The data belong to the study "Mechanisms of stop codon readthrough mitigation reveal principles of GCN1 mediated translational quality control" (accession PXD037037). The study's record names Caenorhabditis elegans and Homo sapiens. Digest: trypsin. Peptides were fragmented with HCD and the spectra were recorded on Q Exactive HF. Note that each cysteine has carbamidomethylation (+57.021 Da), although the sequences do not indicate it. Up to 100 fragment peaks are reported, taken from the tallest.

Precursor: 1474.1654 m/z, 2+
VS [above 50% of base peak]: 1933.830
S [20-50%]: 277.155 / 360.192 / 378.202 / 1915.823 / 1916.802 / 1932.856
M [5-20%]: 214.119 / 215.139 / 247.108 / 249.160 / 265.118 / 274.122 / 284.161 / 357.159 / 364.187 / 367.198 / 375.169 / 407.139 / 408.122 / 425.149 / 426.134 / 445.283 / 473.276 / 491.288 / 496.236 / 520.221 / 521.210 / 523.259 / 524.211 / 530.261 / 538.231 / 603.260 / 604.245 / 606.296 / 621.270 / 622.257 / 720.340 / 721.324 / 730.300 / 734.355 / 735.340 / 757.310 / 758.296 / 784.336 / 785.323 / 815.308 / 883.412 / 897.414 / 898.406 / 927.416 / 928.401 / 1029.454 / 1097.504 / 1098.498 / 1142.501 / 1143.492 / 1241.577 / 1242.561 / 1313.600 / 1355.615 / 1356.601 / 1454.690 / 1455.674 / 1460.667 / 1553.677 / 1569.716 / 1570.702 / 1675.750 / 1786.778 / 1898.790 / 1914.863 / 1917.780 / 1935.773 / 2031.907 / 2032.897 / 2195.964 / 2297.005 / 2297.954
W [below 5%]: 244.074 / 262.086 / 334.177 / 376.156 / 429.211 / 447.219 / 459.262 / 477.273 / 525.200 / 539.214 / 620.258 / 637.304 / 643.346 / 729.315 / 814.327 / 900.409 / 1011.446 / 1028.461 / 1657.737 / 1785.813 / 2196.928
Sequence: LYTLCTYVPCTN(+0.98)FHGLTNVNVDSEE
Est. probability: 70%
Interpreted peaks: 1933.830 y17; 360.192 b3-H2O; 378.202 b3; 277.155 b2; 1916.802 y17-NH3; 1915.823 y17-H2O; 249.160 a2; 1313.600 y12; 2032.897 y18; 758.296 int(PCTN(+0.98)FH); 473.276 b4-H2O; 425.149 int(CTY); 407.139 int(CTY-H2O); 734.355 b6-H2O; 375.169 int(TLC); 491.288 b4; 2195.964 y19; 364.187 int(TYV); 538.231 int(YTLC); 357.159 int(VPC); 897.414 b7-H2O; 520.221 int(YVPC); 2297.005 y20; 1460.667 y13; 429.211 int(TNVN)